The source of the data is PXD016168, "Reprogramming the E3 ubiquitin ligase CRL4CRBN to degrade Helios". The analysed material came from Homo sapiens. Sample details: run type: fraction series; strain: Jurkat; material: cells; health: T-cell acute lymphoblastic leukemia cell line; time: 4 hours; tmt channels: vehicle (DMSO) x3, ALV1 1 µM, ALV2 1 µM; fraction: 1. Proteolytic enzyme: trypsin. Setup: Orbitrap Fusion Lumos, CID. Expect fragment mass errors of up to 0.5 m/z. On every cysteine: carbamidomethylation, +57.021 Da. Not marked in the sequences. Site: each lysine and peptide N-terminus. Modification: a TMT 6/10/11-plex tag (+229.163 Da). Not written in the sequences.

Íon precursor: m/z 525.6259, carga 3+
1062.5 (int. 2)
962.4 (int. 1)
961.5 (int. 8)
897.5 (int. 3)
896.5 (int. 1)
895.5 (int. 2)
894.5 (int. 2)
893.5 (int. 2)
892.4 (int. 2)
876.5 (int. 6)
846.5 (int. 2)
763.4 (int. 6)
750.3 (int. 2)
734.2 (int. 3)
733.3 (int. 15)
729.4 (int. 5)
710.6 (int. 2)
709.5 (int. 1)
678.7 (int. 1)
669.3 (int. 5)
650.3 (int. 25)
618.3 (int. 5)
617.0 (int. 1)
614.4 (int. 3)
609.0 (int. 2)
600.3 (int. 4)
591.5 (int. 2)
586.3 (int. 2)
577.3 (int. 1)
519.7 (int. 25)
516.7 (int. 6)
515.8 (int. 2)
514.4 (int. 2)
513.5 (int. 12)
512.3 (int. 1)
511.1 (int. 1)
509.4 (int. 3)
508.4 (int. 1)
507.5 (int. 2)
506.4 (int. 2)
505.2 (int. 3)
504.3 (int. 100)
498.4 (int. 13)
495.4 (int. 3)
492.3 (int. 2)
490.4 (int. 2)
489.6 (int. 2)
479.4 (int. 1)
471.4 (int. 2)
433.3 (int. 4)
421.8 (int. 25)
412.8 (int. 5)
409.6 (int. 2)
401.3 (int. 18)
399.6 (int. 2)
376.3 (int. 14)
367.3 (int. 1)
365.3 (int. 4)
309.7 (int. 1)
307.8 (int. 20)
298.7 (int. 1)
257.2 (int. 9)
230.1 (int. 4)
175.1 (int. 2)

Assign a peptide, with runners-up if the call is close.
LGAM[+15.9949]DIDTHK - very high

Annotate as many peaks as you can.
519.7: precursor-18(3+); 421.8: y5(2+); 307.8: y3(2+); 733.3: b5; 376.3: y1; 513.5: y2; 257.2: y2(2+); 961.5: b7; 412.8: y5-18(2+); 729.4: y4; 618.3: b4; 365.3: y4(2+); 495.4: y2-18; 614.4: y3; 734.2: b5 isotope; 1062.5: b8; 471.4: b3; 514.4: y2 isotope; 962.4: b7 isotope

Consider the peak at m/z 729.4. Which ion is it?
m/z 729.4: y4, the last 4 residues (DTHK), charge 1+.